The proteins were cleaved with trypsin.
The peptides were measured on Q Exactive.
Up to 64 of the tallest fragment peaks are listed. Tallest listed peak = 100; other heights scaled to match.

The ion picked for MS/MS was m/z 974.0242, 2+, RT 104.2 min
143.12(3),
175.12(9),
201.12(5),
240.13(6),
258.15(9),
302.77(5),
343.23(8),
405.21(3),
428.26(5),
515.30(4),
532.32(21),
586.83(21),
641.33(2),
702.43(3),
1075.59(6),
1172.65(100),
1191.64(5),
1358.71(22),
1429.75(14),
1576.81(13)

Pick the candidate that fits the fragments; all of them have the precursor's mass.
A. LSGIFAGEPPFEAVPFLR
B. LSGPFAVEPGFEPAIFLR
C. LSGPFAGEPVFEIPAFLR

Choice A, LSGIFAGEPPFEAVPFLR. b and y ions matched: 11 for A, 3 for B and 3 for C.

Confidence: very high
Ion assignments: y(1) 175.12, b(2) 201.12, b(3)-H2O 240.13, b(3) 258.15, internal SGIF 405.21, y(4)-NH3 515.30, y(4) 532.32, y(10)^2 586.83, internal PPFEAV 641.33, y(6) 702.43, y(9) 1075.59, y(10) 1172.65, y(12) 1358.71, y(13) 1429.75, y(14) 1576.81